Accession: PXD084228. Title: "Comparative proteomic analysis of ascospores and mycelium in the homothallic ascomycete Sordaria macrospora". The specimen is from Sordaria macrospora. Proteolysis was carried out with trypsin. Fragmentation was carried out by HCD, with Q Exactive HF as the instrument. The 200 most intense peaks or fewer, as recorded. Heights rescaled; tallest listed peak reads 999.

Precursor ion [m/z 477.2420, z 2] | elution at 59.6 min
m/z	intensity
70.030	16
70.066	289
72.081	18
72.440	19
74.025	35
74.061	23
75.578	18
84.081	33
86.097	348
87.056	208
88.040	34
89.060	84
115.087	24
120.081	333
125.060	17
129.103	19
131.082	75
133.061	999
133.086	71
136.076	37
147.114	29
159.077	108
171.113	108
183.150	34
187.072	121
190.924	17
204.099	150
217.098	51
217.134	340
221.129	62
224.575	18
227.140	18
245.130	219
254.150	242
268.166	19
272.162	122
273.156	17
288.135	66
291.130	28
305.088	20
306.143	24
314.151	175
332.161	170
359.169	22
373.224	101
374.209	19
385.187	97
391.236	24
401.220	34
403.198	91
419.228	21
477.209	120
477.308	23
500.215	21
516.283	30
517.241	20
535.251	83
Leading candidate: IGTFPFSAN
Assignment confidence: 99%
Other contenders: -
Mods: none
Molecular formula: C45H64N10O13
Theoretical neutral mass: 952.4654 Da
Error: +4.2 ppm
Share of listed intensity explained: 80%
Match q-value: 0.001
Source protein: Dihydrolipoyl dehydrogenase (SMACR_08297, A0A8S8ZJB7)
Taxon: Sordaria macrospora
Termini: one end was not made by the enzyme
Stretches of unproven order: I1-G2
Marked peaks: 70.066 [immonium P]; 74.061 [immonium T]; 86.097 [immonium L/I]; 87.056 [immonium N]; 120.081 [immonium F]; 131.082 [internal-GT-CO]; 133.061 [y1]; 159.077 [internal-GT]; 171.113 [b2]; 187.072 [y2-NH3]; 204.099 [y2]; 217.134 [internal-FP-CO]; 245.130 [internal-FP]; 254.150 [b3-H2O]; 272.162 [b3]; 288.135 [internal-GTF-H2O]; 291.130 [y3]; 306.143 [internal-GTF]; 314.151 [internal-PFS-H2O]; 332.161 [internal-PFS]; 391.236 [a4]; 401.220 [b4-H2O]; 403.198 [internal-GTFP]; 419.228 [b4]; 516.283 [b5]; 517.241 [y5-H2O]; 535.251 [y5]